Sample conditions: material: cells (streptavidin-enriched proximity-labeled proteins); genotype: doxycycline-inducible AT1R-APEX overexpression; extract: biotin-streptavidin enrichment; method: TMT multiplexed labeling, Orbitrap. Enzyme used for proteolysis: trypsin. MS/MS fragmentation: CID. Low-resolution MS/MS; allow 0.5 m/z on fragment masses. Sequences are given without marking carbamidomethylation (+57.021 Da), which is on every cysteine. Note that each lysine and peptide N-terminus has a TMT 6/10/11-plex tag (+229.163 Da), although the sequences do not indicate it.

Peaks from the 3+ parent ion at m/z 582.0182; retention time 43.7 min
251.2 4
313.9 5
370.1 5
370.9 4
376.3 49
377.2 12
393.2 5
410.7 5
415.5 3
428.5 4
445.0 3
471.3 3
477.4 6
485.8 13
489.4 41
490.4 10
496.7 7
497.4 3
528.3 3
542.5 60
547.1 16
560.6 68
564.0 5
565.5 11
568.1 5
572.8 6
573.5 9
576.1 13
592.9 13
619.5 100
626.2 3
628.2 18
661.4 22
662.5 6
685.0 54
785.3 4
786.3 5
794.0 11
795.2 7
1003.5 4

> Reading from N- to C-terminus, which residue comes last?
Lysine, symbol K.

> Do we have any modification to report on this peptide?
No modifications to list.

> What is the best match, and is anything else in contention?
QQEGIANITALK (99%)

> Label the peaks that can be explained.
| m/z | ion |
|---|---|
| 619.5 | b10-H2O++ |
| 560.6 | y3 |
| 542.5 | b8++ |
| 685.0 | b11++ |
| 376.3 | y1 |
| 489.4 | y2 |
| 661.4 | y4 |
| 628.2 | b10++ |
| 592.9 | b9++ |
| 576.1 | precursor-H2O+++ |
| 485.8 | b7++ |
| 377.2 | y1 M+1 |
| 565.5 | y9++ |
| 490.4 | y2 M+1 |
| 662.5 | y4 M+1 |
| 785.3 | b5 |
| 445.0 | y6++ |

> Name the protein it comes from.
Spectrin alpha chain, non-erythrocytic 1 (SPTAN1, Q13813), residues 2029 to 2040.